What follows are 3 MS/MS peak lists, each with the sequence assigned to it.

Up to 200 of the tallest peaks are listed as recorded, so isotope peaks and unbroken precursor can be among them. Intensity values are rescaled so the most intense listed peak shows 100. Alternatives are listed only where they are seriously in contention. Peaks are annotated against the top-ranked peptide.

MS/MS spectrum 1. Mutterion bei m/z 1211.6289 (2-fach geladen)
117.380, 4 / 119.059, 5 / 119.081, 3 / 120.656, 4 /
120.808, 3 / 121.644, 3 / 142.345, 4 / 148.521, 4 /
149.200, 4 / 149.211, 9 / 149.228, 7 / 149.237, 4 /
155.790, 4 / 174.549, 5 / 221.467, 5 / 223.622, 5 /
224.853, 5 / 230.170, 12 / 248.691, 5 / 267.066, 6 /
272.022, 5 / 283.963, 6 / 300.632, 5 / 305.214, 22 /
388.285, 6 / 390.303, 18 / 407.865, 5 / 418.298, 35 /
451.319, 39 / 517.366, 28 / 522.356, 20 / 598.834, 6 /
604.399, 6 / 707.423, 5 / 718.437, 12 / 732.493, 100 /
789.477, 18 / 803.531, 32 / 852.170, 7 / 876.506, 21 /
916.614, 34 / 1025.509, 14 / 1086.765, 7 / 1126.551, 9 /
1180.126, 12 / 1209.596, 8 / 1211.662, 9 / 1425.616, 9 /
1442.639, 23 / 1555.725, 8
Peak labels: 451.319 is y1 +K[+304.2071]; 522.356 is y2 +A; 732.493 is y4 +PL; 418.298 is b1 +[+304.2071]-I; 517.366 is b2 +V; 604.399 is b3 +S; 718.437 is b4 +N; 789.477 is b5 +A; 876.506 is b6 +S; 1025.509 is b7 +C[+45.9877]; 1126.551 is b8 +T; 1209.596 is b9-H2O; 390.303 is a1; 305.214 is whole tag
Best hit: [+304.2071]-IVSNASC[+45.9877]TTNC[+45.9877]LSPLAK[+304.2071] - 90%
Source protein: Glyceraldehyde-3-phosphate dehydrogenase (Gapdhrt, S4R1W1)
Measured neutral mass: 2421.243 Da

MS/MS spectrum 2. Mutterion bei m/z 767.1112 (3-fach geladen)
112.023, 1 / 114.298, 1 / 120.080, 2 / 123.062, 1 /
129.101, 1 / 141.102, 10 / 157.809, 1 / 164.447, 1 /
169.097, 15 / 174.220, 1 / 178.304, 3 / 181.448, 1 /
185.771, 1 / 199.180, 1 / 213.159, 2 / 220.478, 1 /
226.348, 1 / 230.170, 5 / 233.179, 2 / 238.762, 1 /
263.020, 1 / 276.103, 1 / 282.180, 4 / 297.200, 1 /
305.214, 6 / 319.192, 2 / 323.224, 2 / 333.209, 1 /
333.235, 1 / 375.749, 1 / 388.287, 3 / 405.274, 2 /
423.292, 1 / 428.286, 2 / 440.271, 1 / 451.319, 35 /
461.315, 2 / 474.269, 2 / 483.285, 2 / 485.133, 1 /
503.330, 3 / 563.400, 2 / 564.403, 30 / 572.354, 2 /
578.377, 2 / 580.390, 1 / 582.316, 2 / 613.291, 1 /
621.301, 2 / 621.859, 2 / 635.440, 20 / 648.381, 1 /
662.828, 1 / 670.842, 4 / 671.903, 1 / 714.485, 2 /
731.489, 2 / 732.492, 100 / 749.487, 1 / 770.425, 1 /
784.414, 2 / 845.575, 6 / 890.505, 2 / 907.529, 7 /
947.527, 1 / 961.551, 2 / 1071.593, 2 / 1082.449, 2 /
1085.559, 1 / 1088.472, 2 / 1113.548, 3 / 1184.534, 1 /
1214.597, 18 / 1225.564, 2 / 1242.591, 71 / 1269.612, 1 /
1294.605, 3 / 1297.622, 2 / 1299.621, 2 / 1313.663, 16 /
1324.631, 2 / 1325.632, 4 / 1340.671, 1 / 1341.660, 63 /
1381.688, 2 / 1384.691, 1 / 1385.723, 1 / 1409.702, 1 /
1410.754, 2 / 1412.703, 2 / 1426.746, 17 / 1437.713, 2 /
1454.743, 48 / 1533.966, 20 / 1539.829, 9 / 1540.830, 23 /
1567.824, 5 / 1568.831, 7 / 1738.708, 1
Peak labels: 451.319 is y1 +K[+304.2071]; 564.403 is y2 +L; 635.440 is y3 +A; 732.492 is y4 +P; 845.575 is y5 +I; 423.292 is y5++; 461.315 is b1 +[+304.2071]-R; 333.209 is b3++ +FG; 907.529 is b5 +LE; 1113.548 is b7 +GC[+45.9877]; 1242.591 is b8 +E; 1341.660 is b9 +V; 1454.743 is b10 +L; 1567.824 is b11 +I; 784.414 is b11++; 714.485 is y4-H2O; 648.381 is b3-NH3; 890.505 is b5-NH3; 947.527 is b6-NH3; 474.269 is b6-NH3++; 1225.564 is b8-NH3; 613.291 is b8-NH3++; 1324.631 is b9-NH3; 1437.713 is b10-NH3; 580.390 is a2; 1085.559 is a7; 1214.597 is a8; 1313.663 is a9; 1426.746 is a10; 1539.829 is a11; 141.102 is internal PA-CO; 169.097 is internal PA; 213.159 is internal VL; 282.180 is internal IPA; 120.080 is F immonium; 305.214 is whole tag; 1568.831 is b11 isotope
Best hit: [+304.2071]-RFGLEGC[+45.9877]EVLIPALK[+304.2071] - 90%
Source protein: 2-oxoglutarate dehydrogenase complex component E1 (Ogdh, Q60597)
Measured neutral mass: 2298.312 Da

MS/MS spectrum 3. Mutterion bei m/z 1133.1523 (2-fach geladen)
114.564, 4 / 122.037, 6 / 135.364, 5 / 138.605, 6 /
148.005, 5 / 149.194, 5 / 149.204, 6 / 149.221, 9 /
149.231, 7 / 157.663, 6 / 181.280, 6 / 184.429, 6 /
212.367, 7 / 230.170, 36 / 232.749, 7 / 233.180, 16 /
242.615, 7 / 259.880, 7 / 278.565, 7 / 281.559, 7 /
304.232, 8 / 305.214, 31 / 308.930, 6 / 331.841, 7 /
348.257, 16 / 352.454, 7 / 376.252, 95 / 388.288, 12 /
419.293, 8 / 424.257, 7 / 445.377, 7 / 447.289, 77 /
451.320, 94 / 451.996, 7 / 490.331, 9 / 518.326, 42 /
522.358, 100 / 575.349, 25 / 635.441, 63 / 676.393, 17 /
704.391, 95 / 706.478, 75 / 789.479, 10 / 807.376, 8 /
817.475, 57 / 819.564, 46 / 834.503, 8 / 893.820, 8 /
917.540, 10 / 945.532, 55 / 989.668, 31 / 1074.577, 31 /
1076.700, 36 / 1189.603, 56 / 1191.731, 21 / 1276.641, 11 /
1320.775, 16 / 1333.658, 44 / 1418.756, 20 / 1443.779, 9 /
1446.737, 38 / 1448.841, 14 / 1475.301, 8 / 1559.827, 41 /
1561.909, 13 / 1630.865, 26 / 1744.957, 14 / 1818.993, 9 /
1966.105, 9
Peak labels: 451.320 is y1 +K(+304.21); 522.358 is y2 +A; 635.441 is y3 +L; 706.478 is y4 +A; 819.564 is y5 +L; 989.668 is y7 +GL; 1076.700 is y8 +S; 1191.731 is y9 +D; 1320.775 is y10 +E; 1448.841 is y11 +Q; 1561.909 is y12 +L; 376.252 is b1 +(+304.21)-A; 447.289 is b2 +A; 518.326 is b3 +A; 575.349 is b4 +G; 704.391 is b5 +E; 817.475 is b6 +L; 945.532 is b7 +Q; 1074.577 is b8 +E; 1189.603 is b9 +D; 1276.641 is b10 +S; 1333.658 is b11 +G; 1446.737 is b12 +L; 1559.827 is b13 +L; 1630.865 is b14 +A; 348.257 is a1; 419.293 is a2; 490.331 is a3; 676.393 is a5; 789.479 is a6; 917.540 is a7; 1418.756 is a12; 305.214 is whole tag
Best hit: (+304.21)-AAAGELQEDSGLLALAK(+304.21) - 99%
Modified residues: a TMTpro tag on the N-terminus and a TMTpro tag on K17
Matched intensity: 82%
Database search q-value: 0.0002
Source protein: EF-hand domain-containing protein D1 (Efhd1, Q9D4J1)
Measured neutral mass: 2264.290 Da
Order not fixed by the main ion series: none

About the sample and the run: Material from Mus musculus was analysed. Digestion protease: trypsin. Spectrometer: Orbitrap Fusion Lumos.